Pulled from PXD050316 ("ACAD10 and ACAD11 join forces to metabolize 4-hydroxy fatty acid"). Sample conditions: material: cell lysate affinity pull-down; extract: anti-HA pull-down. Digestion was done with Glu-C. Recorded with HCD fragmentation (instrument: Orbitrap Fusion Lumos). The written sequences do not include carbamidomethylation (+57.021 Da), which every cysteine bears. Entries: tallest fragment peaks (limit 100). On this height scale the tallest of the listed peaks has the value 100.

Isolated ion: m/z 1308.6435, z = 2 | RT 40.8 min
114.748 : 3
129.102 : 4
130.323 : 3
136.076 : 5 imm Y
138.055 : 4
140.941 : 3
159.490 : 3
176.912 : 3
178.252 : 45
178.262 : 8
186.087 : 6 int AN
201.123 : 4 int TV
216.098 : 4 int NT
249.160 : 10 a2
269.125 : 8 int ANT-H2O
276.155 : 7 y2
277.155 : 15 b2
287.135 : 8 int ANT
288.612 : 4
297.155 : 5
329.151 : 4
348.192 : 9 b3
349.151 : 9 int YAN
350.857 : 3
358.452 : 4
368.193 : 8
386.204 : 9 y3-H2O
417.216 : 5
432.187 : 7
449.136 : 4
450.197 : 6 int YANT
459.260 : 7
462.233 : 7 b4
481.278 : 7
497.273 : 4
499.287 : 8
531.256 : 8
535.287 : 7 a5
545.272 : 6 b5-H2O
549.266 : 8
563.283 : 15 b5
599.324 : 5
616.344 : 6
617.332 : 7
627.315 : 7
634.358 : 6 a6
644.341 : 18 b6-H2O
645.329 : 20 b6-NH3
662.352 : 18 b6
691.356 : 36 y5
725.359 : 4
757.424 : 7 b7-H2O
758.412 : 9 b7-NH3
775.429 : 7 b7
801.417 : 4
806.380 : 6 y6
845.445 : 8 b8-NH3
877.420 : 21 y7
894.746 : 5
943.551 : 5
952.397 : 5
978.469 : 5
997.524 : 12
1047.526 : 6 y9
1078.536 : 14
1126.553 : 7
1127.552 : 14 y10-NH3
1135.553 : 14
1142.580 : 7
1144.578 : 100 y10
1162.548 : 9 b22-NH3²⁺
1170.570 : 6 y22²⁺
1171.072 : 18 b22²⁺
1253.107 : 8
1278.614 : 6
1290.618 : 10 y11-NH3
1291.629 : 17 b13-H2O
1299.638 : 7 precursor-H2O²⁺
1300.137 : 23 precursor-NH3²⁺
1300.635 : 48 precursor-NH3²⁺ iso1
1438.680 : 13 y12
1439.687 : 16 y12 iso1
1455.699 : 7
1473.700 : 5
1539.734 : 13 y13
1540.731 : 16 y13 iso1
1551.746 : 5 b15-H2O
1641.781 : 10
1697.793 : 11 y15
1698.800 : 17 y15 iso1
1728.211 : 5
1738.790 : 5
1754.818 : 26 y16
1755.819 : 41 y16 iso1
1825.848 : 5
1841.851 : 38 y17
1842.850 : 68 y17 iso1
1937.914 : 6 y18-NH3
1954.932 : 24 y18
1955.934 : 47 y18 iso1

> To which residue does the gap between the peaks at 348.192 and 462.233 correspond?
The observed gap, 114.041, agrees with the residue mass of asparagine (N), 114.043.

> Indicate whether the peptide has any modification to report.
No, nothing to report.

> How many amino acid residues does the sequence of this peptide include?
It contains 24 residues.

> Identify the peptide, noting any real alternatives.
LYANTVLSGGTTMYPGIADRMQKE
Confidence in the match: near certain